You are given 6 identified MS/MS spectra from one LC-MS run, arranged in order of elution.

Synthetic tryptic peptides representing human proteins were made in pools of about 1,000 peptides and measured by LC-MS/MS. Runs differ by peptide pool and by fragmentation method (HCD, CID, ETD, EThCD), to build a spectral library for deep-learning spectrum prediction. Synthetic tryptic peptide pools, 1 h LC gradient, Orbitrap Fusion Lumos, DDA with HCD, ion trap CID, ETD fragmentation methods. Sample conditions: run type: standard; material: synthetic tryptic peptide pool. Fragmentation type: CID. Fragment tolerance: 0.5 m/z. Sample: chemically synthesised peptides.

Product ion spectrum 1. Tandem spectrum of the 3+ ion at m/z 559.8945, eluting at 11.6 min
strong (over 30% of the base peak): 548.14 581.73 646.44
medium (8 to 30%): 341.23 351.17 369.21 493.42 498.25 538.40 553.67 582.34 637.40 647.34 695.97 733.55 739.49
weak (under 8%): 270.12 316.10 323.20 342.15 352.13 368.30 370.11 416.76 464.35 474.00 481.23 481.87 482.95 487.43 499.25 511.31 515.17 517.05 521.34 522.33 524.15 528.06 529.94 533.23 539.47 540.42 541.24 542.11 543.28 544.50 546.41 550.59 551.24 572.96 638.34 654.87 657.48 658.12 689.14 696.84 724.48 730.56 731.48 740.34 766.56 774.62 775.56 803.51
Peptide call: EASVESNEDSDHAC(+57.02)K [high]
Peaks accounted for: 369.21 is b4-H2O, 370.11 is b4-H2O M+1, 493.42 is y13^3, 498.25 is b5-H2O or y4-NH3, 538.40 is y9^2, 581.73 is y10^2, 637.40 is y11-H2O^2, 646.44 is y11^2, 695.97 is y12^2, 739.49 is y13^2

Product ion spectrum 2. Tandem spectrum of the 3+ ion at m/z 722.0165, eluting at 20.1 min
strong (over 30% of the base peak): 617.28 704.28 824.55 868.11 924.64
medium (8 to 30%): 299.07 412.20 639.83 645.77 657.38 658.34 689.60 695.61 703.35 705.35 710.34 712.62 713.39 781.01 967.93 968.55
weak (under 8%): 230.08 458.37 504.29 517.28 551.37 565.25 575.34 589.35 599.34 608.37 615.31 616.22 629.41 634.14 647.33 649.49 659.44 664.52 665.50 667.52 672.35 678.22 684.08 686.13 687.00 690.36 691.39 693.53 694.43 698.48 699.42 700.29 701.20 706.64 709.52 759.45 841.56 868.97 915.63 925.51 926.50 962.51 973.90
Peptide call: NDSLSSDQSESVRPSPPKPH [high]
Peaks accounted for: 230.08 is b2, 299.07 is b3-H2O, 412.20 is b4-H2O, 517.28 is b5, 551.37 is y10^2, 575.34 is y5, 645.77 is y18^3, 703.35 is b13^2, 759.45 is y7, 781.01 is y14^2, 824.55 is y15^2, 868.11 is y16^2, 924.64 is y17^2, 967.93 is y18^2

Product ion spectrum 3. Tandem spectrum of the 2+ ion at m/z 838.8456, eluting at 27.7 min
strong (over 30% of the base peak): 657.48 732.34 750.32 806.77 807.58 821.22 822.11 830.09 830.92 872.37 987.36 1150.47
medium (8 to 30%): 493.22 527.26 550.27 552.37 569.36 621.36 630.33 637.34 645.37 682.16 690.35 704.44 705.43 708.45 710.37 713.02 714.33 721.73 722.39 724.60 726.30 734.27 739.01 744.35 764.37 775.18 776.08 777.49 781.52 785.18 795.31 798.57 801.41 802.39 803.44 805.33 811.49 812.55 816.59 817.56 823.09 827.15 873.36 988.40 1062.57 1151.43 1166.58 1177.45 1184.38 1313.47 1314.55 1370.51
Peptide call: AYEYYDAGNHWC(+57.02)K [high]
Peaks accounted for: 493.22 is y3, 527.26 is b4, 630.33 is y4, 657.48 is y10^2, 690.35 is b5, 726.30 is y5-H2O, 744.35 is y5, 801.41 is y6, 803.44 is y12^2, 805.33 is b6, 830.09 is p-H2O^2, 872.37 is y7, 873.36 is y7 M+1, 987.36 is y8, 988.40 is y8 M+1, 1150.47 is y9, 1151.43 is y9 M+1, 1184.38 is b10, 1313.47 is y10, 1314.55 is y10 M+1, 1370.51 is b11

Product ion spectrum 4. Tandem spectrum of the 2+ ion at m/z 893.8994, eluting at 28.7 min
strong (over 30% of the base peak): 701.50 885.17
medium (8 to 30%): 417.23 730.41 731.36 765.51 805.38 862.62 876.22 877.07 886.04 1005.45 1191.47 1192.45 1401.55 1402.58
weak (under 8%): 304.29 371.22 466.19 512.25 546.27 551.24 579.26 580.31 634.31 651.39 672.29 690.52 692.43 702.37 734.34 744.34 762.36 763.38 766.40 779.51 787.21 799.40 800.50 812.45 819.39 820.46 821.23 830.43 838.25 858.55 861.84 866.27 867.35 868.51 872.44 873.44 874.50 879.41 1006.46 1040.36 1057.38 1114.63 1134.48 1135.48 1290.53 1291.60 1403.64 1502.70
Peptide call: QQEPLGEDC(+57.02)PSELRE [high]
Peaks accounted for: 304.29 is y2, 417.23 is y3, 466.19 is b4-NH3, 546.27 is y4, 579.26 is b5-NH3, 701.50 is y12^2, 730.41 is y6, 731.36 is y6 M+1, 872.44 is y7-H2O, 873.44 is y7-NH3, 874.50 is y7-NH3 M+1, 879.41 is b8-H2O, 885.17 is p-H2O^2, 1005.45 is y8, 1006.46 is y8 M+1, 1040.36 is b9-NH3, 1057.38 is b9, 1134.48 is y9, 1135.48 is y9 M+1, 1191.47 is y10, 1192.45 is y10 M+1, 1401.55 is y12, 1402.58 is y12 M+1

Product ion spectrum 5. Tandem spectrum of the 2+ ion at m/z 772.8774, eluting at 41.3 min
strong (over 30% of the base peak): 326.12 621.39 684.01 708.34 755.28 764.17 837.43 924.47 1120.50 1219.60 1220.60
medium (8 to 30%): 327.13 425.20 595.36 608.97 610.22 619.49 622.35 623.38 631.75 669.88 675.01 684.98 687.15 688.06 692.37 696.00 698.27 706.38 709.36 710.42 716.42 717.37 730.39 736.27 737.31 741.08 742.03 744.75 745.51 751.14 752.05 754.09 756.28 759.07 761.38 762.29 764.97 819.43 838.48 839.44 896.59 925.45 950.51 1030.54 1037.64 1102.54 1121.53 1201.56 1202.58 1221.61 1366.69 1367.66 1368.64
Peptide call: EHLSQLESPVVFC(+57.02) [high]
Peaks accounted for: 326.12 is y2, 425.20 is y3, 595.36 is b5, 621.39 is y5, 622.35 is y5 M+1, 684.01 is b12^2, 708.34 is y6, 709.36 is y6 M+1, 764.17 is p-H2O^2, 819.43 is b7-H2O, 837.43 is y7 or b7, 924.47 is b8, 925.45 is b8 M+1, 950.51 is y8, 1102.54 is b10-H2O, 1120.50 is b10, 1121.53 is b10 M+1, 1201.56 is b11-H2O, 1219.60 is b11, 1220.60 is b11 M+1, 1366.69 is b12, 1367.66 is b12 M+1

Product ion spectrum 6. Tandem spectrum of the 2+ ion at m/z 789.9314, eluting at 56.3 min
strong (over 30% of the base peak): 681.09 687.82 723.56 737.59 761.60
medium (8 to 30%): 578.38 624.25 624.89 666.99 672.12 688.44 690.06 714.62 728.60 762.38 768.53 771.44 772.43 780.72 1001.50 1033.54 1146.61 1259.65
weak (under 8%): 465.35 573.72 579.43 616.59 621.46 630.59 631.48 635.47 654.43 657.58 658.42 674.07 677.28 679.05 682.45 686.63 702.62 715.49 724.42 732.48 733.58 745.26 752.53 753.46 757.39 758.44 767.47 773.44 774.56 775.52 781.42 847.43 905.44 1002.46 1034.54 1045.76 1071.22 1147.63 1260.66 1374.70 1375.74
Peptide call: LTHLLGPDWLLDVS [high]
Peaks accounted for: 465.35 is b4, 578.38 is b5, 579.43 is b5 M+1, 635.47 is b6, 687.82 is b12^2, 737.59 is b13^2, 780.72 is p-H2O^2, 1001.50 is y9, 1002.46 is y9 M+1, 1033.54 is b9, 1034.54 is b9 M+1, 1146.61 is b10, 1147.63 is b10 M+1, 1259.65 is b11, 1260.66 is b11 M+1, 1374.70 is b12, 1375.74 is b12 M+1